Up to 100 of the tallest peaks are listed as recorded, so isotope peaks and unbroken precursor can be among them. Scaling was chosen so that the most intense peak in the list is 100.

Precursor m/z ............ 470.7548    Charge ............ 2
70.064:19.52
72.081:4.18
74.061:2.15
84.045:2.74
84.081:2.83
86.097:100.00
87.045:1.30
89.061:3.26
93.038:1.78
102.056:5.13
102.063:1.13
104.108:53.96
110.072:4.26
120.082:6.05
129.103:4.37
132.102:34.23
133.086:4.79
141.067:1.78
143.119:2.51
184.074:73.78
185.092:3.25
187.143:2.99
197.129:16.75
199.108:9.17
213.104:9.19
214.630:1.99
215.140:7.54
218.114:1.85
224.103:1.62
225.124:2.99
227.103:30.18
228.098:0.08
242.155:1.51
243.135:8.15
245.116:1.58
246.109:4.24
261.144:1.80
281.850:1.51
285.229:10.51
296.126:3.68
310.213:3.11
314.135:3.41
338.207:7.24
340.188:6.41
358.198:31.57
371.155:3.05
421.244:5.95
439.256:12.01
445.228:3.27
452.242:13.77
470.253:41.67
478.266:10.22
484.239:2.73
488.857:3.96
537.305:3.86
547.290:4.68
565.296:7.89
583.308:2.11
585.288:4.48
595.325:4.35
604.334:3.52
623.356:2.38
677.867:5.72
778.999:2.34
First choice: [-17.0265]-QLLTGSPEL
Certainty: 0.99
Error: +4.0 ppm
Matched intensity: 56%
Backbone bonds with an ion: 7 of 8
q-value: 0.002
Precursor neutral mass: 939.495 Da
Stretches of unproven order: Q1-L2
Fragment assignments:
ion	m/z
imm(L/I)	86.097
y(1)	132.102
y(3)	358.198
int PE	227.103
imm(P)	70.064
a(2)	197.129
b(4)	439.256
b(5)-H2O	478.266
int PE-CO	199.108
y(2)-H2O	243.135
b(6)-H2O	565.296
int LT	215.140
b(3)	338.207
y(3)-H2O	340.188
b(4)-H2O	421.244
imm(E)	102.056
y(6)-H2O	585.288
int TGS	246.109
int SPE-H2O	296.126
int SPE	314.135
y(4)	445.228
int SP	185.092
a(3)	310.213
int GSPE	371.155
b(2)	225.124
int LT-CO	187.143
a(1)	84.045
y(5)-H2O	484.239
imm(T)	74.061
b(6)	583.308
y(2)	261.144
int TGS-H2O	228.098

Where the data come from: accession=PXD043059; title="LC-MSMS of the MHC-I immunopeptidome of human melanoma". Sample from Homo sapiens. Sample details: extract: MHC class I immunoprecipitated peptides. Enzyme field: none; sample not digested. The measurements were made on orbitrap.